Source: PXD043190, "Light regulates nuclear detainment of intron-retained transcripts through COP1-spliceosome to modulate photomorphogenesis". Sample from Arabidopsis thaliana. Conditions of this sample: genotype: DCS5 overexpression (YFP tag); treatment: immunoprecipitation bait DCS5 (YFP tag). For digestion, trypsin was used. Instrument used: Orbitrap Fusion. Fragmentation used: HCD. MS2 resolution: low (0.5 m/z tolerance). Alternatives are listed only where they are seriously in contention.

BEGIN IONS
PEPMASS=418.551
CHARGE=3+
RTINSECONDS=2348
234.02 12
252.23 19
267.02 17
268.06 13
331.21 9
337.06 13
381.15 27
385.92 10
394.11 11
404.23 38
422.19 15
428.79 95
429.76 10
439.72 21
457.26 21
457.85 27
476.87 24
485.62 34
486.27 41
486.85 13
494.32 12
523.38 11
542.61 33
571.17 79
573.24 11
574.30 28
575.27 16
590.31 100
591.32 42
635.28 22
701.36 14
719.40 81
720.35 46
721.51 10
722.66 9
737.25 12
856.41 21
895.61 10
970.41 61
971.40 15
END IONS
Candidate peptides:
1. LGLGGHEWTQR | 0.99
PTMs: none | Chemical formula: C55H84N18O16 | Monoisotopic mass: 1252.6313 Da | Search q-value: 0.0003 | Neutral mass: 1252.631 Da | Order not fixed by the main ion series: T9-R11
Ions assigned: y3+ 404.23 | y4+ 590.31 | y5+ 719.40 | y6+ 856.41 | y6++ 428.79 | y7++ 457.26 | y8+ 970.41 | y8++ 485.62 | y9++ 542.61 | y10++ 571.17 | y10+++ 381.15 | y4-NH3+ 573.24 | y5-H2O+ 701.36 | y4+ M+1 591.32 | y5+ M+1 720.35 | y8+ M+1 971.40